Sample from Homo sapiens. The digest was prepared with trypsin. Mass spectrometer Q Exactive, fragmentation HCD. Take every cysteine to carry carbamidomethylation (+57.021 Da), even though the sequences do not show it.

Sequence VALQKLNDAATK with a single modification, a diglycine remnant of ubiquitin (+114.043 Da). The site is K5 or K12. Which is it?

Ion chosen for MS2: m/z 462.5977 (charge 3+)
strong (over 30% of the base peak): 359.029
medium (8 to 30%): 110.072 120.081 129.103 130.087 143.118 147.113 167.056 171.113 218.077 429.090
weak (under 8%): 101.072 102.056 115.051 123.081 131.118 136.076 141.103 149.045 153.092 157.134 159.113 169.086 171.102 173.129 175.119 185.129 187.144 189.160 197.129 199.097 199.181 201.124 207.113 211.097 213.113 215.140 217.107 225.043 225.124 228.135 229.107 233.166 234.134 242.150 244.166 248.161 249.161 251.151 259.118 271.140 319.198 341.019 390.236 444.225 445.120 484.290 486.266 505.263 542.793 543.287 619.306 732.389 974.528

With the modification at K5, the peptide reads VALQK(+114.04)LNDAATK. y1 at 147.113, y2 at 248.161 and y7 at 732.389 can be explained by K5 but not by K12.

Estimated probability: 99%
Annotation:
Imm-Q	101.072
y1-H2O	129.103
y1-NH3	130.087
a2	143.118
y1	147.113
b2	171.113
y2	248.161
y3	319.198
y4	390.236
LQK(+114.04) internal	484.290
y5	505.263
y9-H2O 2+	542.793
y9-NH3 2+	543.287
y6	619.306
y7	732.389
y8	974.528